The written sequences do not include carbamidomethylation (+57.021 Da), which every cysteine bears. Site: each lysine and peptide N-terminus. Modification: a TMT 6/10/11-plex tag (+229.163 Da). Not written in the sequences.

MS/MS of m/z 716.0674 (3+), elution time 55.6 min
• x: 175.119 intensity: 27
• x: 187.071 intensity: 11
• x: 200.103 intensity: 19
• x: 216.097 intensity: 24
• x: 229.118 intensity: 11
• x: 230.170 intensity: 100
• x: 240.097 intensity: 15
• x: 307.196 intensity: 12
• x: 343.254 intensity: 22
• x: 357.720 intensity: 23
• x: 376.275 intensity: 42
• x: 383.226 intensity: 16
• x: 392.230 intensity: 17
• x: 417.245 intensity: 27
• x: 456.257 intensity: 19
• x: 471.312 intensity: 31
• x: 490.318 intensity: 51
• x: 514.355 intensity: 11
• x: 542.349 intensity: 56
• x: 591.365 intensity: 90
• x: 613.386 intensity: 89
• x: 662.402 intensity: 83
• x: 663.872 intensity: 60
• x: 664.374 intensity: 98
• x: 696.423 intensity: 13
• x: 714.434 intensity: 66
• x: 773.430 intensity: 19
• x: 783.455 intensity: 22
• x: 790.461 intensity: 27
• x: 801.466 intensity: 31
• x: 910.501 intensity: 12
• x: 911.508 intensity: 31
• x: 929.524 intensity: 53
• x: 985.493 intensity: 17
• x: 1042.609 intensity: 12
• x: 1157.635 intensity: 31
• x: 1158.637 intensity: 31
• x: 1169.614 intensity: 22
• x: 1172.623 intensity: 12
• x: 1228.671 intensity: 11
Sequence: LQAATSQLDAQQATNK, 0.99
Mods: only the fixed ones
Chemical formula: C85[13C]8H158N24[15N]2O31
Precursor mass error: +0.4 ppm
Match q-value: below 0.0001
Source protein: Restin homolog (CLIP-190, Q9VJE5)
Organism: Drosophila melanogaster
Order not shown by the fragments: none
Peak assignments:
376.275 → y1
490.318 → y2
591.365 → y3
662.402 → y4
790.461 → y5
343.254 → b1
471.312 → b2
542.349 → b3
613.386 → b4
714.434 → b5
801.466 → b6
929.524 → b7
1042.609 → b8
1157.635 → b9
1228.671 → b10
773.430 → y5-NH3
696.423 → b5-H2O
783.455 → b6-H2O
911.508 → b7-H2O
514.355 → a3
187.071 → int DA
200.103 → int QA
216.097 → int SQ
229.118 → int LD
230.170 → intact tag
1158.637 → b9 M+1

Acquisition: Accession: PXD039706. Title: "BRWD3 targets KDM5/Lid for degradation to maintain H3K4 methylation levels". The sample was prepared from Drosophila melanogaster. Sample details: material: embryos; time: 18-24 h after egg laying; extract: anti-HA immunoprecipitation; mixed conditions: BRWD3-HA IP and Oregon-R control IP, 3 replicates each. Enzymatic digestion was performed using trypsin. Measured on Orbitrap Fusion (HCD).